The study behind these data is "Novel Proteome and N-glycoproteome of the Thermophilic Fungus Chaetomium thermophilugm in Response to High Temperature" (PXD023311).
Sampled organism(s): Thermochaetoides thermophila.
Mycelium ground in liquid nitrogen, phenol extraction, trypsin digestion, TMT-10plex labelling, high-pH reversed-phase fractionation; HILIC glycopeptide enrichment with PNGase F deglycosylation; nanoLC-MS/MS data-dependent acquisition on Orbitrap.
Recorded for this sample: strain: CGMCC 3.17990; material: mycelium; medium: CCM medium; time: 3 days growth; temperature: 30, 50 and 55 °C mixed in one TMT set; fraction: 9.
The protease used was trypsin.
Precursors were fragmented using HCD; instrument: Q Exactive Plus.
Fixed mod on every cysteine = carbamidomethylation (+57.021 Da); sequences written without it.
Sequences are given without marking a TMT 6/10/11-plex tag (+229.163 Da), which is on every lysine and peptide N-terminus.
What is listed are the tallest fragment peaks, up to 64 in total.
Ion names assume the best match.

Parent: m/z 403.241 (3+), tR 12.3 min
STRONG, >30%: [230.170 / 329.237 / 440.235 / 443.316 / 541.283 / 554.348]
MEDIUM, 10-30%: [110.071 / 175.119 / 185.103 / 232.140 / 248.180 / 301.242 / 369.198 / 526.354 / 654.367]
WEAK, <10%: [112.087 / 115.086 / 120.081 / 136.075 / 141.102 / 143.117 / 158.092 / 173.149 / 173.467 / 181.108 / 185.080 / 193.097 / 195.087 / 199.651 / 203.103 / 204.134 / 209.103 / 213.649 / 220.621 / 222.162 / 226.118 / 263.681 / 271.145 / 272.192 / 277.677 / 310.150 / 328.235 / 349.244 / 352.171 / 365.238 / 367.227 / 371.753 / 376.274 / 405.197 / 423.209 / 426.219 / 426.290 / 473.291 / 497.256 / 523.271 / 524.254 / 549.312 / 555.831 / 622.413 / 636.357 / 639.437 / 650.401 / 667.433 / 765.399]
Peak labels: imm. H = 110.071, imm. R-17 = 112.087, y1-17 = 158.092, y1 = 175.119, internal-AH-28 = 181.108, y3^2 = 185.103, internal-HG = 195.087, internal-AH = 209.103, y4^2 = 220.621, internal-PQ = 226.118, cleaved tag = 230.170, y2 = 232.140, y5^2 = 271.145, a1 = 301.242, internal-TAH = 310.150, b1 = 329.237, y3-17 = 352.171, y3 = 369.198, y4-17 = 423.209, b2 = 426.290, y4 = 440.235, y5-18 = 523.271, y5-17 = 524.254, a3 = 526.354, y5 = 541.283, b3 = 554.348, y6-18 = 636.357, a4 = 639.437, b4-17 = 650.401, y6 = 654.367, b4 = 667.433, y7-17 = 765.399
Shortlist:
* VPQLTAHGR	very high
Formula: C50[13C]4H91N16[15N]O14
Theoretical neutral mass: 1206.7036 Da
Intensity explained: 76%
Backbone bonds with an ion: 8 of 8
Protein match: Transcription factor domain-containing protein (CTHT_0031020, G0S479)
Position in protein: 456-464
Protein's organism: Chaetomium thermophilum
Measured neutral mass: 1206.701 Da